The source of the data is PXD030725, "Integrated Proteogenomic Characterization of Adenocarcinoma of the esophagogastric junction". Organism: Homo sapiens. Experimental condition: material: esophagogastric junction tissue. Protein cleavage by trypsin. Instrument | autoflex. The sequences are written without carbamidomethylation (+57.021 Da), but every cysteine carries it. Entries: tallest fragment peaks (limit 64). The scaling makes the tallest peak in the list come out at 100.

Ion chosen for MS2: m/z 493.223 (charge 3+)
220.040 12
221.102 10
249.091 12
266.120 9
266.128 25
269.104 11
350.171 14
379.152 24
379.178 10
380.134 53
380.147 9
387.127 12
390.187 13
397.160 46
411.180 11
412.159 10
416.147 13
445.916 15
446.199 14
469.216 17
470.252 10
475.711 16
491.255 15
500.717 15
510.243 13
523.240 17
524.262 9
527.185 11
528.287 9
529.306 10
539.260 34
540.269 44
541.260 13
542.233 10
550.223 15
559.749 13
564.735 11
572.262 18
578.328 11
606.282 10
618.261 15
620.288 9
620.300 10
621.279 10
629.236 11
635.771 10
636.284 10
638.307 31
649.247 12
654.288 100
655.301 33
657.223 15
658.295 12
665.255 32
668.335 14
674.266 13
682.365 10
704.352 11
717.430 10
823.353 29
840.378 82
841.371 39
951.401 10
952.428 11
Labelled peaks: 539.26 y(4), 654.29 y(5), 840.38 y(6), 541.26 y(8)(2+), 266.13 b(2), 397.16 b(3), 510.24 b(4), 638.31 b(5), 636.28 y(5)-H2O, 823.35 y(6)-NH3, 951.40 y(7)-NH3, 475.71 y(7)-H2O(2+), 379.15 b(3)-H2O, 380.13 b(3)-NH3, 620.30 b(5)-H2O, 621.28 b(5)-NH3, 269.10 int. HM
Putative peptide: QHMLQWDNFMK
Assignment confidence: 0.99
Modified residues: none
Theoretical neutral mass: 1476.6642 Da
Source protein: Biogenesis of lysosome-related organelles complex 1 subunit 5 (BLOC1S5, Q8TDH9)
Protein's organism: Homo sapiens
Order not shown by the fragments: Q1-H2, N8-K11